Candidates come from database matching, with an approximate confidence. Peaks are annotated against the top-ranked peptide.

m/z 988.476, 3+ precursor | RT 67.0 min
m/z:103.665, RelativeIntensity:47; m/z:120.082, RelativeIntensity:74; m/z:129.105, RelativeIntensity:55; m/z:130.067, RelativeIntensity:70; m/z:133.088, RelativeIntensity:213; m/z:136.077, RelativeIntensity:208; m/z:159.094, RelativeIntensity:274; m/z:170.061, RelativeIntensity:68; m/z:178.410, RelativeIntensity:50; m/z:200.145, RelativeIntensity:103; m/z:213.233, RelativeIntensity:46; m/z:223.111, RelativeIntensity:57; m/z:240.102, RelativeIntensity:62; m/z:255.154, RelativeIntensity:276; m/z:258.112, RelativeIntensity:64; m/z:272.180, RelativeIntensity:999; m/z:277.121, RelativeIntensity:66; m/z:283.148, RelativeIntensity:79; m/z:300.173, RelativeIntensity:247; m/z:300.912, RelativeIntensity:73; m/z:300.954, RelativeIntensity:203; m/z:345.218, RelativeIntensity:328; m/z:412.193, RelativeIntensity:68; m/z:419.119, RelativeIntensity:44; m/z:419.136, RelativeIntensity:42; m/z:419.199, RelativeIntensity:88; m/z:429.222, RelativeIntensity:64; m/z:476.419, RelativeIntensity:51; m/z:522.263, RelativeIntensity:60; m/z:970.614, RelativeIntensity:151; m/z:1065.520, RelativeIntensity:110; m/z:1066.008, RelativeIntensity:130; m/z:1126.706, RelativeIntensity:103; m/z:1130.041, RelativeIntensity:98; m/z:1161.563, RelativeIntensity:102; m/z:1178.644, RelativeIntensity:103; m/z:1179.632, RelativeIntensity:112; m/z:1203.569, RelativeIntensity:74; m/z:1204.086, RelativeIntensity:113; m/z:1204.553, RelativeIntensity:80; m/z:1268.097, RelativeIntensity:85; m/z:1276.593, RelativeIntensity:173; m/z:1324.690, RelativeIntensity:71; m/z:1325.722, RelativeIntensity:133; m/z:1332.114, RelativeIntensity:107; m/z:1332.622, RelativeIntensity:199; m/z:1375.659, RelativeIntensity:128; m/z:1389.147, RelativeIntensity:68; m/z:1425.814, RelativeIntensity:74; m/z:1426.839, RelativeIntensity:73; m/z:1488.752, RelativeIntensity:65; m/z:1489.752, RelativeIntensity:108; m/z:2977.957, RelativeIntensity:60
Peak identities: 272.180 -> a2; 345.218 -> y3; 159.094 -> Imm-W; 300.173 -> b2; 136.077 -> Imm-Y; 1332.622 -> y22++; 1276.593 -> y11; 1375.659 -> y12; 1065.520 -> y18++; 1489.752 -> y13 iso1; 1161.563 -> y10; 1130.041 -> y19++; 1268.097 -> y21++; 120.082 -> Imm-F; 1203.569 -> y20++; 1389.147 -> y23++; 277.121 -> internal Q(deam)F; 1488.752 -> y13; 429.222 -> b3; 129.105 -> y1-H2O
Assignment: WIEQ(deam)FEDSLYYLVDSGNEWKDPTK (85%); alternatively something else (15%)
Modifications: deamidation on Q4; Calculated mass: 2962.3549 Da; Share of listed intensity explained: 53%; Bond coverage: 11 of 23; Source protein: 2-succinyl-5-enolpyruvyl-6-hydroxy-3-cyclohexene-1-carboxylate synthase (menD, A0A7Z8CZF7); Taxon: Carnobacterium divergens; Stretches of unproven order: D7-Y11, S15-D21, P22-K24

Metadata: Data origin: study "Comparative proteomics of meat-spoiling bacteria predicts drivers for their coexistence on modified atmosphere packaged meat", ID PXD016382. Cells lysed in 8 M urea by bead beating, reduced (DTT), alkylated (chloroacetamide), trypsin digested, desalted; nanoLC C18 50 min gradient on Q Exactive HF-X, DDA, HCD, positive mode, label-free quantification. The sample: material: bacterial cells; medium: meat simulation medium; time: exponential growth phase. Cleaved with trypsin. Measured on Q Exactive HF-X (HCD).